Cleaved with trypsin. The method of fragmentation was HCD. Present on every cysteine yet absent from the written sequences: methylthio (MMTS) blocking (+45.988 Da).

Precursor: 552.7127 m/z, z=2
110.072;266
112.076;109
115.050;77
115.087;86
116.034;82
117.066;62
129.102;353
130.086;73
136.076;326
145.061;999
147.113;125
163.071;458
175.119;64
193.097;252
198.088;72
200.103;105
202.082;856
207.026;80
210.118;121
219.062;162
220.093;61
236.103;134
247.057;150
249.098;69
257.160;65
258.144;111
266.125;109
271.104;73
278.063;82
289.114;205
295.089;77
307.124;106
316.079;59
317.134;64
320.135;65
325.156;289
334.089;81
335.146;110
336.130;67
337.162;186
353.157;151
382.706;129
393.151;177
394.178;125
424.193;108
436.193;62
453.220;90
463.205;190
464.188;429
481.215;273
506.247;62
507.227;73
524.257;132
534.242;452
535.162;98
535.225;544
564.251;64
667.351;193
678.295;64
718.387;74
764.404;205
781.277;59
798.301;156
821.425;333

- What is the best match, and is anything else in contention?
  QSHGAAPCSGGS [99%]

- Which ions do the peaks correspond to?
  - y2 +GS, 163.071
- y3 +G, 220.093
- y4 +S, 307.124
- b3 +QSH, 353.157
- b5 +GA, 481.215
- b7²⁺ +AP, 325.156
- b8 +C, 798.301
- y2-H2O, 145.061
- y3-H2O, 202.082
- y4-H2O, 289.114
- y6-H2O, 535.162
- b2-H2O, 198.088
- b3-H2O, 335.146
- b3-NH3, 336.130
- b4-NH3, 393.151
- b5-H2O, 463.205
- b5-NH3, 464.188
- b6-H2O, 534.242
- b6-NH3, 535.225
- b8-NH3, 781.277
- a5, 453.220
- int(GG), 115.050
- int(GAA), 200.103
- int(PC-CO), 219.062
- int(PC), 247.057
- int(HGA), 266.125
- int(PCS-H2O), 316.079
- int(PCS), 334.089
- int(HGAA), 337.162
- Imm-H, 110.072

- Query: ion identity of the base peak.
  Peak at m/z 145.061, assigned y2-H2O: the last 2 residues (GS), charge 1+ after loss of water.

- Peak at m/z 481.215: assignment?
  That's b5 at m/z 481.215, in other words the first 5 residues (QSHGA), charge 1+.